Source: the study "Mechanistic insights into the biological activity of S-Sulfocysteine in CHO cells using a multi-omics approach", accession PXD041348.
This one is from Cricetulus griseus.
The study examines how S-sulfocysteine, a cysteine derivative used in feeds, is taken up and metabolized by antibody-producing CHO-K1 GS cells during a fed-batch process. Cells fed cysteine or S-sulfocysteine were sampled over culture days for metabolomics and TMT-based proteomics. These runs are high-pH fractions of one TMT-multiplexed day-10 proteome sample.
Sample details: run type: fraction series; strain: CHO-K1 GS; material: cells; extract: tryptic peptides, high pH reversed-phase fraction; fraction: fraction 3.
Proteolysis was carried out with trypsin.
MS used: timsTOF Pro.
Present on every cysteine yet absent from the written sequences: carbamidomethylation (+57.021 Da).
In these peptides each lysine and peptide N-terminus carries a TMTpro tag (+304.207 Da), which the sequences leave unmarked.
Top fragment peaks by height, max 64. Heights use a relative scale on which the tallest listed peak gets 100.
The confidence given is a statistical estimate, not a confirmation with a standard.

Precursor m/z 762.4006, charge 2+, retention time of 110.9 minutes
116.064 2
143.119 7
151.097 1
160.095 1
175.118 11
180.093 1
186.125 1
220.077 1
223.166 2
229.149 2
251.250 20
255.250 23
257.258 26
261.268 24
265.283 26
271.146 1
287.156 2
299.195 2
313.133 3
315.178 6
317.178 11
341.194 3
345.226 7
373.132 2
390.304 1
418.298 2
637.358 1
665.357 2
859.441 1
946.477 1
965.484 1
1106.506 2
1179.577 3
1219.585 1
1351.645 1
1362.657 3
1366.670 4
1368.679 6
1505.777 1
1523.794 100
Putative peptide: ICSWNVDGLR [90%]
Modified residues: only the fixed ones
Calculated mass: 1522.7887 Da
Bonds covered: 6 of 9
From protein: DNA repair nuclease/redox regulator APEX1 (APE, Q9Z2J2)
Protein positions: 63-72
Protein's organism: Cricetulus griseus
Measured neutral mass: 1522.787 Da
Order not shown by the fragments: W4-N5, V6-D7, G8-L9
Fragment assignments: 175.12 (y1 +R), 345.23 (y3 +GL), 859.44 (y7), 946.48 (y8 +S), 1106.51 (y9 +C), 418.30 (b1 +I), 665.36 (b3 +CS), 965.48 (b5 +WN), 1179.58 (b7 +VD), 1219.59 (b8-NH3), 390.30 (a1), 637.36 (a3), 1523.79 (p)